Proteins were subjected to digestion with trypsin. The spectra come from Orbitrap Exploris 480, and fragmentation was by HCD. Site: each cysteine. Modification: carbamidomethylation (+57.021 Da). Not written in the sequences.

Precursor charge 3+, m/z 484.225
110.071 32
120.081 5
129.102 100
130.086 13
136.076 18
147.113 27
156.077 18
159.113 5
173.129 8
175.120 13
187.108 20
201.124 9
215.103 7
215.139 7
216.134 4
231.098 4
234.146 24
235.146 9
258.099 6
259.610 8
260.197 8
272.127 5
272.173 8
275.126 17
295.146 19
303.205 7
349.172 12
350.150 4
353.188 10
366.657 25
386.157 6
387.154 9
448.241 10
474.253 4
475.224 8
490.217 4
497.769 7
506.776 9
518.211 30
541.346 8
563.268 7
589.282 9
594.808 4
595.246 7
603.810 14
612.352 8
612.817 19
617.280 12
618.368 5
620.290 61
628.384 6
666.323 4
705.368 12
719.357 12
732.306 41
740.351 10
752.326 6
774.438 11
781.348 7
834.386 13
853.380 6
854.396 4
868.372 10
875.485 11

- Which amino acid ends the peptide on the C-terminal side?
  Lysine (K).

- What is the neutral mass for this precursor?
  Using (m/z − 1.00728) × 3, the mass is 1449.653 Da.

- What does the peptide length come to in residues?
  A total of 14 residues.

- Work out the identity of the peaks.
  110.071 = imm H; 129.102 = y1-H2O; 130.086 = y1-NH3; 147.113 = y1; 187.108 = int. VD-CO; 215.103 = int. VD; 216.134 = y2-H2O; 231.098 = b4++; 234.146 = y2; 259.610 = b5++; 272.127 = int. GVD; 275.126 = b2; 349.172 = y3; 366.657 = b7++; 386.157 = b3-H2O; 387.154 = int. DVGD; 448.241 = y4; 490.217 = a5; 518.211 = b5; 563.268 = y5; 589.282 = a6; 617.280 = b6; 620.290 = y6; 719.357 = y7; 732.306 = b7; 834.386 = y8

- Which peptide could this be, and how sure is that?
  HHEGGVDVGDVDSK
Assignment confidence: 99%
Other contenders: none found

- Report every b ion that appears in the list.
  b2, b4, b5, b6 and b7.

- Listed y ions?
  y1, y2, y3, y4, y5, y6, y7 and y8.